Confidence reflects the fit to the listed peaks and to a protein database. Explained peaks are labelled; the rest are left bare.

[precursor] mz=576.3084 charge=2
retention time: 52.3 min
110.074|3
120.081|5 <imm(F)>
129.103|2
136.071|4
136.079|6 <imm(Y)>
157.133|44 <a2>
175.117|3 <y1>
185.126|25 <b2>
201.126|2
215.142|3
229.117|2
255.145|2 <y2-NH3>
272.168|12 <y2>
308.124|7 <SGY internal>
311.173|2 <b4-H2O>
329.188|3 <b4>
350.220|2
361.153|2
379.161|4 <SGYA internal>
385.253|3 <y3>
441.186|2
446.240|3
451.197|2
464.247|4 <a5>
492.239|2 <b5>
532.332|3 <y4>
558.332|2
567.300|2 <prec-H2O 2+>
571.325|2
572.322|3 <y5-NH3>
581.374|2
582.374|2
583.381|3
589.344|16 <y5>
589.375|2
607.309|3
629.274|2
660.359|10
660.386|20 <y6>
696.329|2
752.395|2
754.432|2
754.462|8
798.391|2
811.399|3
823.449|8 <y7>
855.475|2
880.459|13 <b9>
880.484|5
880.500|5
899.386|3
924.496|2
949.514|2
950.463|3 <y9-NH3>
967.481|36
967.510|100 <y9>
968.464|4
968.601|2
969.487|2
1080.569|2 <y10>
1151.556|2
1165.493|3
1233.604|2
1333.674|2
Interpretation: AISGYAGFIPR, 99%
Modifications: none
Molecular formula: C54H82N14O14
Precursor error: -9.8 ppm
Matched intensity: 66%
Cleavages seen: 9 of 10
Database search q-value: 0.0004
From protein: Ciliary microtubule inner protein 2A (CIMIP2A, H2R0T3)
Protein positions: 214-224
Protein's organism: Pan troglodytes
Observed mass: 1150.602 Da
Order not shown by the fragments: S3-G4

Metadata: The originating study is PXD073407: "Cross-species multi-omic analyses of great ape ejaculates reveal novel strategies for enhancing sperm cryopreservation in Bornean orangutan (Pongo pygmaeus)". Organisms in this study: Pan troglodytes and Pongo pygmaeus. Conditions of this sample: material: sperm cells. Proteins were proteolysed with trypsin. Acquired on Orbitrap Fusion.